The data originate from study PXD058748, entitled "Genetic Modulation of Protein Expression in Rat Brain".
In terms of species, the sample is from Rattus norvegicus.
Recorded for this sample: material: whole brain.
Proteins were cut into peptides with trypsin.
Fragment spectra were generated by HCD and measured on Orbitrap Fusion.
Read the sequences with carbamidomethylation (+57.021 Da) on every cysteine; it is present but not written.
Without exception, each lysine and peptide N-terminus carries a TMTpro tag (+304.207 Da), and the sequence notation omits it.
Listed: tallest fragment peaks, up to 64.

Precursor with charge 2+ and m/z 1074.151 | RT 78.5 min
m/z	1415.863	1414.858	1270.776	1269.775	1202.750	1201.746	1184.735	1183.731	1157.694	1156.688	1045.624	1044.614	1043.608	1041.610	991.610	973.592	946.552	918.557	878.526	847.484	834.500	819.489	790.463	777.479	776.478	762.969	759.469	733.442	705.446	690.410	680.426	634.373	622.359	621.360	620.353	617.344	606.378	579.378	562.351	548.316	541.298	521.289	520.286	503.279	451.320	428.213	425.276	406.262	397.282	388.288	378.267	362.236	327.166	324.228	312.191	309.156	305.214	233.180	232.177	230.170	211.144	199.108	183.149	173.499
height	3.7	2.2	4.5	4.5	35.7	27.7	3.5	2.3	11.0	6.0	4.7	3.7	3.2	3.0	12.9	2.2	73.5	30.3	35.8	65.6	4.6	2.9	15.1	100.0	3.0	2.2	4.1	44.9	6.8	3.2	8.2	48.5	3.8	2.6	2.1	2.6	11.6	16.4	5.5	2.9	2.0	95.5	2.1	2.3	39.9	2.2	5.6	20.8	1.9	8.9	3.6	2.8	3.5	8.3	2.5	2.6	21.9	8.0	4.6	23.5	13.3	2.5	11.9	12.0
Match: TDIVGGVPIITPTQK (confident)
Elemental formula: C85[13C]14H169N19[15N]4O28 | Intensity explained: 88% | Cleavages seen: 14 of 14
Ions assigned: 183.15 -> int(PI-CO), 199.11 -> int(TP), 211.14 -> int(PI), 305.21 -> whole tag, 309.16 -> int(PTQ-H2O), 312.19 -> int(ITP), 324.23 -> int(PII), 327.17 -> int(PTQ), 378.27 -> a1, 406.26 -> b1, 425.28 -> int(PIIT), 428.21 -> int(TPTQ), 451.32 -> y1, 503.28 -> b2-H2O, 521.29 -> b2, 562.35 -> y2-NH3, 579.38 -> y2, 606.38 -> a3, 634.37 -> b3, 680.43 -> y3, 705.45 -> a4, 733.44 -> b4, 759.47 -> y4-H2O, 777.48 -> y4, 790.46 -> b5, 819.49 -> a6, 847.48 -> b6, 878.53 -> y5, 918.56 -> a7, 946.55 -> b7, 973.59 -> y6-H2O, 991.61 -> y6, 1043.61 -> b8, 1044.61 -> b8 iso1, 1045.62 -> b8 iso2, 1156.69 -> b9, 1183.73 -> y8-H2O, 1201.75 -> y8, 1202.75 -> y8 iso1, 1269.78 -> b10, 1270.78 -> b10 iso1, 1414.86 -> y11, 1415.86 -> y11 iso1